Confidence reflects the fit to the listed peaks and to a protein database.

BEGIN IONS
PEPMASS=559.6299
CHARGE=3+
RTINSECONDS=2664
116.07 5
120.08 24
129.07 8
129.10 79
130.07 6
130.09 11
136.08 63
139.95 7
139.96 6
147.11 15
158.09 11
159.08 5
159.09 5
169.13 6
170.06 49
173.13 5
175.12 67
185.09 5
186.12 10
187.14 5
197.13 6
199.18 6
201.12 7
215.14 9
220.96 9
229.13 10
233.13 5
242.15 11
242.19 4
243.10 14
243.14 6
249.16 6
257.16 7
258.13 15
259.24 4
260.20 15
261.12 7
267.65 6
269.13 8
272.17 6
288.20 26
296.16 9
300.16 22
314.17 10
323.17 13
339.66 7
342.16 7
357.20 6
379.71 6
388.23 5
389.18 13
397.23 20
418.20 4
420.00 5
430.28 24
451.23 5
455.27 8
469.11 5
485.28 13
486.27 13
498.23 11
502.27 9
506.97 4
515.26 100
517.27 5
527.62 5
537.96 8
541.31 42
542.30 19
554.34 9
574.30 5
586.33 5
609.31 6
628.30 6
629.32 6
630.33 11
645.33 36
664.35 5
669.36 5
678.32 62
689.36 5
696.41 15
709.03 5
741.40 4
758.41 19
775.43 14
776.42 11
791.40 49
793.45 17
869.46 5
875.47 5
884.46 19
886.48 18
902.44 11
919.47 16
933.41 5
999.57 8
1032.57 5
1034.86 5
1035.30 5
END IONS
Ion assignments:
mz,ion
175.12,y1 +R
418.20,y3 +NE
515.26,y4 +P
258.13,y4²⁺
678.32,y5 +Y
339.66,y5²⁺
791.40,y6 +I
919.47,y7 +Q
129.07,b2 +AG
257.16,b3 +K
517.27,b5 +PY
645.33,b6 +Q
323.17,b6²⁺
758.41,b7 +L
379.71,b7²⁺
886.48,b8 +Q
999.57,b9 +I
158.09,y1-NH3
498.23,y4-NH3
902.44,y7-NH3
451.23,y7-H2O²⁺
120.08,b3-H2O²⁺
628.30,b6-NH3
314.17,b6-H2O²⁺
741.40,b7-NH3
869.46,b8-NH3
186.12,int. GK
233.13,int. PY-CO
242.15,int. QL
261.12,int. PY
389.18,int. PYQ
502.27,int. PYQL
630.33,int. PYQLQ
136.08,imm. Y
Leading candidate: AGKPYQLQIYPNER
Chance of being right: 99%
Alternative assignments: n/a
Molecular formula: C76H117N21O22; Precursor error: -0.2 ppm; Bond coverage: 10 of 13; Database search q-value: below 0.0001; From protein: Dipeptidyl peptidase 9 (DPP9, Q86TI2); Observed mass: 1675.868 Da; Residues whose order the peaks leave open: A1-G2, P4-Y5, N12-E13

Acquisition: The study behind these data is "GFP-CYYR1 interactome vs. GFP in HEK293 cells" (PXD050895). Organism(s): Homo sapiens. Enzymatic digestion was performed using trypsin. MS/MS on Q Exactive HF-X, fragmentation by HCD.